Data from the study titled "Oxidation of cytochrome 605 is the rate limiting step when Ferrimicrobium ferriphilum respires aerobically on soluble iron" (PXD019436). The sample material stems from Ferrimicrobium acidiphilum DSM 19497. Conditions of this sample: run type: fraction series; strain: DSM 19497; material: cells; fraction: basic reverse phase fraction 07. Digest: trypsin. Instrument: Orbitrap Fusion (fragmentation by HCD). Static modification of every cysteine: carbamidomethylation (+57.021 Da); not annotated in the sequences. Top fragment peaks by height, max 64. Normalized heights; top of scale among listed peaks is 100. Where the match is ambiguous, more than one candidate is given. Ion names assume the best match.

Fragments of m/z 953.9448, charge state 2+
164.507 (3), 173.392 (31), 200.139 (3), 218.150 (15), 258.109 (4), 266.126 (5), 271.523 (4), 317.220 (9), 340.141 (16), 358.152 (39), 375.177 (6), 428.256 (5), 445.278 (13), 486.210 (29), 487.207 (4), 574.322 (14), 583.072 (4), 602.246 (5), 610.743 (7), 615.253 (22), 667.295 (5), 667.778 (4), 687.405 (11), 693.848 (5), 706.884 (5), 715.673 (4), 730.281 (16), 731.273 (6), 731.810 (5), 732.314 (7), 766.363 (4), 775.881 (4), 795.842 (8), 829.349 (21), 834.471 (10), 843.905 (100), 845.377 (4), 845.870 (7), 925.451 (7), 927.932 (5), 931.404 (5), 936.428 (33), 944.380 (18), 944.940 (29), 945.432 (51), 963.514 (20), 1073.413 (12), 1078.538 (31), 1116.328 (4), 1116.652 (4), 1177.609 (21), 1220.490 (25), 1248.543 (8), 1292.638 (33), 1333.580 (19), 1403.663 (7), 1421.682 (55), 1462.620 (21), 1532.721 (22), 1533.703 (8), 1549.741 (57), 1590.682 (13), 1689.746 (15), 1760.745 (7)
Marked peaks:
218.150 → y2
317.220 → y3
445.278 → y4
574.322 → y5
687.405 → y6
834.471 → y7
963.514 → y8
1078.538 → y9
1177.609 → y10
1292.638 → y11
1421.682 → y12
1549.741 → y13
843.905 → y14++
358.152 → b3
486.210 → b4
615.253 → b5
730.281 → b6
829.349 → b7
944.380 → b8
1073.413 → b9
1220.490 → b10
610.743 → b10++
1333.580 → b11
667.295 → b11++
1462.620 → b12
731.810 → b12++
1590.682 → b13
795.842 → b13++
1689.746 → b14
845.377 → b14++
200.139 → y2-H2O
428.256 → y4-NH3
1403.663 → y12-H2O
1532.721 → y13-NH3
766.363 → y13-H2O++
340.141 → b3-H2O
944.940 → parent-H2O++
945.432 → parent-NH3++
258.109 → internal QE
266.126 → internal HQ
732.314 → b12++ isotope
Peptide: GYHQEDVDEFLEQVAK (prob. 99%)
Elemental formula: C84H123N21O30
Precursor error: +0.3 ppm
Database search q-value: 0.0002
Species: Ferrimicrobium acidiphilum
Neutral mass: 1905.875 Da
Residues whose order the peaks leave open: G1-Y2, A15-K16